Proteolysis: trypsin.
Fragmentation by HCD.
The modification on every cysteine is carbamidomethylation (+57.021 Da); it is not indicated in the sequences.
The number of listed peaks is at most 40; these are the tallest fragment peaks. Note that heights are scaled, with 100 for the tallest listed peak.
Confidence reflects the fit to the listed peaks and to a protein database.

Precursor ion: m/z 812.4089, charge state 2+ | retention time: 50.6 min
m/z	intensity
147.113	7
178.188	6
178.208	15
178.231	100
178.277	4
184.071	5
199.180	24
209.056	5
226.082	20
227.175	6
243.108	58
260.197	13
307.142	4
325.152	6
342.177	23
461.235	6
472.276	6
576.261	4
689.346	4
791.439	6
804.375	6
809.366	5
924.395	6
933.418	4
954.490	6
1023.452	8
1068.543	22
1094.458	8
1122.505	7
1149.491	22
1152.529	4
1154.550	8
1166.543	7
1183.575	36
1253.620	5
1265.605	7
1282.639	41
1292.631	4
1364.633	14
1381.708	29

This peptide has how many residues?
13 residues long.

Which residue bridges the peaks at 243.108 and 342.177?
The difference is 99.069, which corresponds to valine (V), residue mass 99.068.

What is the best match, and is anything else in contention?
NQVVDNYYRPDLK
Confidence: high

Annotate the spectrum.
147.11 [y(1)], 260.20 [y(2)], 472.28 [y(4)], 791.44 [y(6)], 1068.54 [y(8)], 1183.58 [y(9)], 1282.64 [y(10)], 1381.71 [y(11)], 243.11 [b(2)], 342.18 [b(3)], 1364.63 [b(11)], 1166.54 [y(9)-NH3], 1265.61 [y(10)-NH3], 226.08 [b(2)-NH3], 325.15 [b(3)-NH3]

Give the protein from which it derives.
Large ribosomal subunit protein eL28z (RPL28A, O82204), residues 103 to 115 (other genes whose proteins hold it: 2).